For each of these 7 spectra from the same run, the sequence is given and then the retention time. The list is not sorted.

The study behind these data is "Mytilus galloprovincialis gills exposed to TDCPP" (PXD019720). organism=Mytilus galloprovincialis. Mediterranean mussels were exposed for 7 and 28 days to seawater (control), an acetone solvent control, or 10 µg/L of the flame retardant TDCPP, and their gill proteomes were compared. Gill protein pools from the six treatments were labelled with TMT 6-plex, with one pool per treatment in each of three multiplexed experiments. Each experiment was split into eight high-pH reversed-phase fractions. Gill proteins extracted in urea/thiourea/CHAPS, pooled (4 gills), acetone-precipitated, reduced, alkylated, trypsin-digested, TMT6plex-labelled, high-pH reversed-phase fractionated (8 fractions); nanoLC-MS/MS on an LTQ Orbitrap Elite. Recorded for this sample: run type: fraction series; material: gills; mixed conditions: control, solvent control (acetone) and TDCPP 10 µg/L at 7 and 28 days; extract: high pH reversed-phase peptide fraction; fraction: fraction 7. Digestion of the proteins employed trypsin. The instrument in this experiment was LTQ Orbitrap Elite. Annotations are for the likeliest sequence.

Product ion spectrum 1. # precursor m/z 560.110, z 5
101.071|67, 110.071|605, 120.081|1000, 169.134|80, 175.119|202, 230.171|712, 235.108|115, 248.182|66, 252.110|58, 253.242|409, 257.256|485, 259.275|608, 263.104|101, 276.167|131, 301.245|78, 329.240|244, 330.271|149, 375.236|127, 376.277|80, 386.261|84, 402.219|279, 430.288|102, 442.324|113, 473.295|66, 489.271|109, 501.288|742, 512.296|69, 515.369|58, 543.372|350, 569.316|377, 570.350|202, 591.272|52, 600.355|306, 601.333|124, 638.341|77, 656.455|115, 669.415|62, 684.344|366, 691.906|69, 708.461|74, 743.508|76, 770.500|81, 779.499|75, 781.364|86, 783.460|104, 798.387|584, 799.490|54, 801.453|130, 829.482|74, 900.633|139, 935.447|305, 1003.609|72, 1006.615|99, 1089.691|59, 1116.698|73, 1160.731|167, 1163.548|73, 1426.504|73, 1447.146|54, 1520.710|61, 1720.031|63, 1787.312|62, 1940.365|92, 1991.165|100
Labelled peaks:
m/z 175.119: y1 +R
m/z 276.167: y2 +T
m/z 375.236: y3 +V
m/z 512.296: y4 +H
m/z 569.316: y5 +G
m/z 684.344: y6 +N[Deamidated]
m/z 798.387: y7 +N
m/z 935.447: y8 +H
m/z 1163.548: y10 +DL
m/z 329.240: b1 +[TMT6plex]-V
m/z 442.324: b2 +L
m/z 543.372: b3 +T
m/z 900.633: b4 +K[TMT6plex]
m/z 781.364: y7-17
m/z 301.245: a1
m/z 235.108: internal DF-28
m/z 252.110: internal HN
m/z 263.104: internal DF
m/z 101.071: immonium Q
m/z 110.071: immonium H
m/z 120.081: immonium F
m/z 230.171: intact tag
Candidate peptides:
1. [TMT6plex]-VLTK[TMT6plex]PVFQDFDLHNN[Deamidated]GHVTR (confidence 99%)
Eluted at 127.7 min

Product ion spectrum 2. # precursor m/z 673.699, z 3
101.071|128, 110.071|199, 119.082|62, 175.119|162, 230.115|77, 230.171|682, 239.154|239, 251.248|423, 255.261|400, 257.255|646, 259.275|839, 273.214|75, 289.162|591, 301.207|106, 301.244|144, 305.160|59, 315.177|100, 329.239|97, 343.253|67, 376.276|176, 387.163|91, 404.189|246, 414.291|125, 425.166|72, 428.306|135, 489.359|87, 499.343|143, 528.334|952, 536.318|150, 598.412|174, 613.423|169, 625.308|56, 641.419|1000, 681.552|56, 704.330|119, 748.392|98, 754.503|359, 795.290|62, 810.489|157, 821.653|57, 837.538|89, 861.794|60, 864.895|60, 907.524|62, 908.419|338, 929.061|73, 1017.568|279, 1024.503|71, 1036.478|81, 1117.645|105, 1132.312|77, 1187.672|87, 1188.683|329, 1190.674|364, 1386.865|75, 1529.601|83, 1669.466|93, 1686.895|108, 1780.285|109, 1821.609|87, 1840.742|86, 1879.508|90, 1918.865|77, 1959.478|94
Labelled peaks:
m/z 175.119: y1 +R
m/z 289.162: y3 +GG
m/z 404.189: y4 +N[Deamidated]
m/z 704.330: y7 +SNV
m/z 908.419: y9 +GF
m/z 1036.478: y10 +Q
m/z 301.207: b1 +[TMT6plex]-A
m/z 414.291: b2 +L
m/z 528.334: b3 +N
m/z 641.419: b4 +L
m/z 754.503: b5 +L
m/z 387.163: y4-17
m/z 837.538: b6-18
m/z 273.214: a1
m/z 613.423: a4
m/z 101.071: immonium Q
m/z 230.171: intact tag
Candidate peptides:
1. [TMT6plex]-ALNLLTQQGFSNVN[Deamidated]GGR (confidence 99%)
Eluted at 156.4 min

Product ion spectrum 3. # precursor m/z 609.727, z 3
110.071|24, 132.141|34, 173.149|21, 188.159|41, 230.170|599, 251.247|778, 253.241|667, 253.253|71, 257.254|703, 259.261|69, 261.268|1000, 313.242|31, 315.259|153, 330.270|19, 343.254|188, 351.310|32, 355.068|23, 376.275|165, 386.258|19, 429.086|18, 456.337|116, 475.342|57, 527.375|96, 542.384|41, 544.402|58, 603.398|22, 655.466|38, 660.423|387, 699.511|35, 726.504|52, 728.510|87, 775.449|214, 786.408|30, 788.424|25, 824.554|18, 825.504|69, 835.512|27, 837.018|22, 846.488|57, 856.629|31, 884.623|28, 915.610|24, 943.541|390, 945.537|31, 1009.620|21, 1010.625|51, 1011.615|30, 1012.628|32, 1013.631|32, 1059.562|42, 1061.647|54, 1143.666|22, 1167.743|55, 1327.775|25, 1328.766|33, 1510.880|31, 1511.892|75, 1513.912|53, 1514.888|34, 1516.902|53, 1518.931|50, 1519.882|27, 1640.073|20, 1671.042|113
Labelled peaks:
m/z 376.275: y1 +K[TMT6plex]
m/z 475.342: y2 +V
m/z 603.398: y3 +Q
m/z 660.423: y4 +G
m/z 775.449: y5 +N[Deamidated]
m/z 846.488: y6 +A
m/z 943.541: y7 +P
m/z 343.254: b1 +[TMT6plex]-I
m/z 456.337: b2 +L
m/z 527.375: b3 +A
m/z 884.623: b4 +K[TMT6plex]
m/z 1167.743: b7 +PAN[Deamidated]
m/z 315.259: a1
m/z 542.384: internal LAK[TMT6plex]
m/z 230.170: intact tag
Candidate peptides:
1. [TMT6plex]-ILAK[TMT6plex]PAN[Deamidated]GQVK[TMT6plex] (confidence 99%)
Eluted at 97.1 min

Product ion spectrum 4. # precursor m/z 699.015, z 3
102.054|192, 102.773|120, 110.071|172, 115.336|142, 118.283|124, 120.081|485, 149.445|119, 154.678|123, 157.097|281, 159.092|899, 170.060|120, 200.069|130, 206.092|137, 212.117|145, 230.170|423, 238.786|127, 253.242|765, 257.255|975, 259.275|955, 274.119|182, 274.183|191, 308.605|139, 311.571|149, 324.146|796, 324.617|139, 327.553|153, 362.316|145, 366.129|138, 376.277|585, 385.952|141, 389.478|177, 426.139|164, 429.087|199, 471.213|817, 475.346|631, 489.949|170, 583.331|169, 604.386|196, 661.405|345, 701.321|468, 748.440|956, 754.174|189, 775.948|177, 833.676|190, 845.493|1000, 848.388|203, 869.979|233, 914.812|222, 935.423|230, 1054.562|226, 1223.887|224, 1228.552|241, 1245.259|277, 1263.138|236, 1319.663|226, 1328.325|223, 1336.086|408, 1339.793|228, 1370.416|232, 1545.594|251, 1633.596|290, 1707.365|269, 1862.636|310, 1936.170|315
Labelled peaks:
m/z 376.277: y1 +K[TMT6plex]
m/z 475.346: y2 +V
m/z 604.386: y3 +E
m/z 661.405: y4 +G
m/z 748.440: y5 +S
m/z 845.493: y6 +P
m/z 324.146: b2 +WH
m/z 471.213: b3 +F
m/z 701.321: b5 +MV
m/z 848.388: b6 +F
m/z 935.423: b7 +S
m/z 102.054: immonium E
m/z 110.071: immonium H
m/z 120.081: immonium F
m/z 159.092: immonium W
m/z 230.170: intact tag
Candidate peptides:
1. WHFMVFSWEPSGEVK[TMT6plex] (confidence 99%)
Eluted at 176.3 min

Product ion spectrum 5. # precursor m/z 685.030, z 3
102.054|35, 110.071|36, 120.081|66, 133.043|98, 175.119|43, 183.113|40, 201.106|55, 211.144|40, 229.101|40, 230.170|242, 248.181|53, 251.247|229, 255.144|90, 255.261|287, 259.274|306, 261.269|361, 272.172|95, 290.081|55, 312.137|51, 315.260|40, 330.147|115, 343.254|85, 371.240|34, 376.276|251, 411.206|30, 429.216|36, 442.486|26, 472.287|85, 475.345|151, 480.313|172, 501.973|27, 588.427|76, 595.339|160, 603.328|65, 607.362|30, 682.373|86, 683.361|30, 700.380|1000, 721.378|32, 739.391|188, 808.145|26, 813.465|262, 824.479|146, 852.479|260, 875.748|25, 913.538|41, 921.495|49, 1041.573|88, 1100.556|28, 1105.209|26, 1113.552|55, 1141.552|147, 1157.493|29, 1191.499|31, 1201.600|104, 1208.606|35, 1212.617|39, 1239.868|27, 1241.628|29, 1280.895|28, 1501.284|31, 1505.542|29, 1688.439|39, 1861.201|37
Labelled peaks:
m/z 175.119: y1 +R
m/z 272.172: y2 +P
m/z 371.240: y3 +V
m/z 472.287: y4 +T
m/z 603.328: y5 +M
m/z 700.380: y6 +P
m/z 813.465: y7 +I
m/z 1041.573: y9 +EV
m/z 1201.600: y10 +C[Carbamidomethyl]
m/z 343.254: b1 +[TMT6plex]-L
m/z 480.313: b2 +H
m/z 595.339: b3 +N[Deamidated]
m/z 682.373: b4 +S
m/z 739.391: b5 +G
m/z 852.479: b6 +L
m/z 1141.552: b8 +C[Carbamidomethyl]E
m/z 255.144: y2-17
m/z 683.361: y6-17
m/z 721.378: b5-18
m/z 315.260: a1
m/z 824.479: a6
m/z 1113.552: a8
m/z 201.106: internal PM-28
m/z 211.144: internal IP
m/z 229.101: internal PM
m/z 290.081: internal C[Carbamidomethyl]E
m/z 312.137: internal PMT-18
m/z 330.147: internal PMT
m/z 429.216: internal PMTV
m/z 102.054: immonium E
m/z 110.071: immonium H
m/z 133.043: immonium C(cam)
m/z 230.170: intact tag
Candidate peptides:
1. [TMT6plex]-LHN[Deamidated]SGLC[Carbamidomethyl]EVIPMTVPR (confidence 99%)
Eluted at 150.7 min

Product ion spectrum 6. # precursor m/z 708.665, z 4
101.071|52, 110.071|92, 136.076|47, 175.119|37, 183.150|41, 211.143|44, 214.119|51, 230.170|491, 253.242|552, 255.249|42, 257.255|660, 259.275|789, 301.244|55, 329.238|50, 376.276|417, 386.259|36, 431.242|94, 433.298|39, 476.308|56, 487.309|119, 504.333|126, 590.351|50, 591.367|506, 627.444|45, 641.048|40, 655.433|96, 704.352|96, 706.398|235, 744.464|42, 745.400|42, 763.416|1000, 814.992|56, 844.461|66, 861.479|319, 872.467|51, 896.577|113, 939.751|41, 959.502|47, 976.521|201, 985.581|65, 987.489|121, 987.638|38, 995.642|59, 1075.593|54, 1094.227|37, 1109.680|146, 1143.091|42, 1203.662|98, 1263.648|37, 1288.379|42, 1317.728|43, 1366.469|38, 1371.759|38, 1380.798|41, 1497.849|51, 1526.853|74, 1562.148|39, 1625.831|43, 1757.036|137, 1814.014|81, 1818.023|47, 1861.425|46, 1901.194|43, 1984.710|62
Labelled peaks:
m/z 376.276: y1 +K[TMT6plex]
m/z 504.333: y2 +Q
m/z 591.367: y3 +S
m/z 706.398: y4 +D
m/z 763.416: y5 +G
m/z 976.521: y7 +NV
m/z 1075.593: y8 +V
m/z 1203.662: y9 +Q
m/z 329.238: b1 +[TMT6plex]-V
m/z 476.308: b2 +F
m/z 590.351: b3 +N
m/z 861.479: b5 +RN[Deamidated]
m/z 431.242: b5(2+)
m/z 814.992: b10(2+)
m/z 1757.036: b11 +Q
m/z 985.581: b13(2+) +VN
m/z 487.309: y2-17
m/z 745.400: y5-18
m/z 959.502: y7-17
m/z 844.461: b5-17
m/z 301.244: a1
m/z 183.150: internal PI-28
m/z 211.143: internal PI
m/z 214.119: internal VN
m/z 655.433: internal SK[TMT6plex]PI
m/z 101.071: immonium Q
m/z 230.170: intact tag
Candidate peptides:
1. [TMT6plex]-VFNRN[Deamidated]SK[TMT6plex]PIIQVNVGDSQK[TMT6plex] (confidence 98%)
Eluted at 119.4 min

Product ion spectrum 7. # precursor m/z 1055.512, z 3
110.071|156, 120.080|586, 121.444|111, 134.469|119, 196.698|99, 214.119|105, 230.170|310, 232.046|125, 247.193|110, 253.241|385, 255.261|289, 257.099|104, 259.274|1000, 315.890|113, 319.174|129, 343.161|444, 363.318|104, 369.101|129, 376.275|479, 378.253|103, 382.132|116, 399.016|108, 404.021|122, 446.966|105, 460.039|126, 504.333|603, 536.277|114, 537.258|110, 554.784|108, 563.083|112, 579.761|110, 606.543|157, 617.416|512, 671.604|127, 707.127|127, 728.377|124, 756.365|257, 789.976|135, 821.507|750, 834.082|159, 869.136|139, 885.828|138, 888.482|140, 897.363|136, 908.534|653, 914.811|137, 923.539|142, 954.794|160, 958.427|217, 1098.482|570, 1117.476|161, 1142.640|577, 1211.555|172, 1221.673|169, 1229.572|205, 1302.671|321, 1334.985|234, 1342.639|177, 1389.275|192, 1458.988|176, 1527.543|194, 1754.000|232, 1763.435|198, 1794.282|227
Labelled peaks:
m/z 376.275: y1 +K[TMT6plex]
m/z 504.333: y2 +Q
m/z 617.416: y3 +L
m/z 821.507: y5 +GF
m/z 908.534: y6 +S
m/z 1142.640: y8 +SF
m/z 1302.671: y9 +C[Carbamidomethyl]
m/z 214.119: b2 +VN
m/z 343.161: b3 +E
m/z 756.365: b6 +IYH
m/z 958.427: b8 +SD
m/z 1229.572: b11 +GTL
m/z 1098.482: b10-18
m/z 110.071: immonium H
m/z 120.080: immonium F
m/z 230.170: intact tag
Candidate peptides:
1. VNEIYHSDGTLLDGSNFC[Carbamidomethyl]SFSGFLQK[TMT6plex] (confidence 99%)
Eluted at 185.9 min